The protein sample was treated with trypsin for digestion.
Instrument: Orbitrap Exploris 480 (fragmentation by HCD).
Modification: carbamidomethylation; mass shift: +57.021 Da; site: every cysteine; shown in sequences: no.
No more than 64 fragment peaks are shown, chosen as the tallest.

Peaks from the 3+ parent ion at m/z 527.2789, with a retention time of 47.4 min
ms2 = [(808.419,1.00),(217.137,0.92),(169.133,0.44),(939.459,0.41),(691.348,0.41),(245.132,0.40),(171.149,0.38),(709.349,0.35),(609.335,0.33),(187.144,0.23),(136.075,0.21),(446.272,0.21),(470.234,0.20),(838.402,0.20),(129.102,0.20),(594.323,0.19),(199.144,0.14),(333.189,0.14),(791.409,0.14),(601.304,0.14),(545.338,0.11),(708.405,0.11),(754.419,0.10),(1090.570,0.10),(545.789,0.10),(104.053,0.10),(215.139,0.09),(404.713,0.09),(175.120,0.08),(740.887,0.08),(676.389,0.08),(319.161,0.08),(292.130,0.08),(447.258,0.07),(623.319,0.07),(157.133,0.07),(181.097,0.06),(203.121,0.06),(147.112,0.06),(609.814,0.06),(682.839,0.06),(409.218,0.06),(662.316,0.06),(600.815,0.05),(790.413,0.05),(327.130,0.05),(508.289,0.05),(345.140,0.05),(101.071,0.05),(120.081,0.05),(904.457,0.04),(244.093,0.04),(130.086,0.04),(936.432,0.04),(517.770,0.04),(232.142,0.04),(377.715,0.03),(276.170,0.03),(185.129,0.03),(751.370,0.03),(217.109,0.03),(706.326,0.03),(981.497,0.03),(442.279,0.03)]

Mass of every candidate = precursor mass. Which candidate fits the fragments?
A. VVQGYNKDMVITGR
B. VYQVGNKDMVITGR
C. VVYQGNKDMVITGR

Answer: C, VVYQGNKDMVITGR. The number of matched b and y ions is 11 for A, 11 for B and 14 for C.

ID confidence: 0.99
Peak assignments: 691.348 y12^2 | 171.149 a2 | 136.075 Y immonium | 446.272 y4 | 199.144 b2 | 333.189 y3 | 791.409 y7 | 601.304 y11-NH3^2 | 545.338 y5 | 1090.570 y10 | 545.789 y10^2 | 104.053 M immonium | 175.120 y1 | 740.887 y13^2 | 676.389 y6 | 609.814 y11^2 | 682.839 y12-NH3^2 | 600.815 y11-H2O^2 | 790.413 precursor^2 | 101.071 Q immonium | 904.457 b8 | 232.142 y2
Likely co-fragmented peptide: AGDTVTVAYR, charge 2, m/z 526.77; its peaks: 244.093 b3 | 345.140 b4 | 409.218 y3 | 508.289 y4 | 609.335 y5 | 708.405 y6 | 981.497 y9